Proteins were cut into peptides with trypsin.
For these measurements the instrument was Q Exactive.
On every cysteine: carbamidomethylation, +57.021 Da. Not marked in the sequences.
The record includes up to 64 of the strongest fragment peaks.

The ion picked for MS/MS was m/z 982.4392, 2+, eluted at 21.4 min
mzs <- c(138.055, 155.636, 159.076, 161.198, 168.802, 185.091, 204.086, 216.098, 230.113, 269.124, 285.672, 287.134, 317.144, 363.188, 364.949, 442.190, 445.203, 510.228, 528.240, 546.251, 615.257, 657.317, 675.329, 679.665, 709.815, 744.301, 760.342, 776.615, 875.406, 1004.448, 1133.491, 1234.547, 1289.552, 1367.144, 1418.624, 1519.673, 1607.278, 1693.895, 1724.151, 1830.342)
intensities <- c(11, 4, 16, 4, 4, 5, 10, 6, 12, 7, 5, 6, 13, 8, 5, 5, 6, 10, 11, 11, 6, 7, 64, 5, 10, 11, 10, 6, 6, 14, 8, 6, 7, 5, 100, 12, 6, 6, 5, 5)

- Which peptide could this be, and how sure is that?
  SAASQTPSTEEAEPSQSEK (99%)

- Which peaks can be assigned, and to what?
  y3	363.188
y6	675.329
y8	875.406
y9	1004.448
y10	1133.491
y11	1234.547
y13	1418.624
y13++	709.815
y14	1519.673
y14++	760.342
b2	159.076
b3	230.113
b4	317.144
b5	445.203
b6	546.251
b13	1289.552
y6-H2O	657.317
b6-H2O	528.240
int PS	185.091
int SQ	216.098
int ASQ-H2O	269.124
int ASQ	287.134
int EPSQ	442.190
int PSTEEA	615.257